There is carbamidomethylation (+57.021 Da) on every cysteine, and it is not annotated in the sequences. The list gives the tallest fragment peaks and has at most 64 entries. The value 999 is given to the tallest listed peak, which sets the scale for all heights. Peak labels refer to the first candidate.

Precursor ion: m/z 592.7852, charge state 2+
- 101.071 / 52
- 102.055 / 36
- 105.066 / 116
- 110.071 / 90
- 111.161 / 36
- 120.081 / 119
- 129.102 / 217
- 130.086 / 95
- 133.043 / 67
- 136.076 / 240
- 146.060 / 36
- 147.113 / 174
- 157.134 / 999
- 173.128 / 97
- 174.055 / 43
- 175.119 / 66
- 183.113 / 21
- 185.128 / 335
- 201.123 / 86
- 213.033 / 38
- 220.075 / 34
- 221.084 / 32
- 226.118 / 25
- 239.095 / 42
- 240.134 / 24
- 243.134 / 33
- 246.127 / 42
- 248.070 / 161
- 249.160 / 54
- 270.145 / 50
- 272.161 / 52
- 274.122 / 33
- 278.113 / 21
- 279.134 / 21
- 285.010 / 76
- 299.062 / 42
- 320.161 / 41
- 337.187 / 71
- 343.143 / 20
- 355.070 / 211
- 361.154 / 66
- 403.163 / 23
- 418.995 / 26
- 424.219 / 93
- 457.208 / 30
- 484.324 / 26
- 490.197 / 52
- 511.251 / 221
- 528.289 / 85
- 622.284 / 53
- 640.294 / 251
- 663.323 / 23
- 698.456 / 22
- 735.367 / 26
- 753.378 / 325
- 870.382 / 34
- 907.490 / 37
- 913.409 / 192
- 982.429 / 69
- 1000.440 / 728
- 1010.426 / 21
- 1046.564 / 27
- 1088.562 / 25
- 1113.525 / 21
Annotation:
- y1, 147.11
- y2, 337.19
- y3, 424.22
- y4, 511.25
- y5, 640.29
- y6, 753.38
- y7, 913.41
- y7^2+, 457.21
- y8, 1000.44
- y9, 1113.53
- b2, 185.13
- b3, 272.16
- y1-H2O, 129.10
- y1-NH3, 130.09
- y2-NH3, 320.16
- y5-H2O, 622.28
- y6-H2O, 735.37
- y8-H2O, 982.43
- a2, 157.13
- int LS-CO, 173.13
- int LS-H2O, 183.11
- int LS, 201.12
- int SC-CO, 220.08
- int LE, 243.13
- int CL-CO, 246.13
- int SC, 248.07
- int CL, 274.12
- int SW(+3.99), 278.11
- int LSC-H2O, 343.14
- int LSC, 361.15
- int CLE, 403.16
- int SCLE, 490.20
- imm(E), 102.06
- imm(C(cam)), 133.04
Candidates:
1) ALSCLESSW(+3.99)K: 90%
PTMs: oxidation to kynurenine on W9
Calculated mass: 1183.5543 Da
Mass error: +1.3 ppm
Bond coverage: 9 of 9
Observed mass: 1183.556 Da
Order not shown by the fragments: none

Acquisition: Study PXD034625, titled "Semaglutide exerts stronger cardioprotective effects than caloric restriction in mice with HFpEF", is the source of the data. The origin of the sample is Mus musculus. Experimental condition: material: blood plasma. The digesting enzyme was trypsin. The technique used to fragment the peptides was HCD.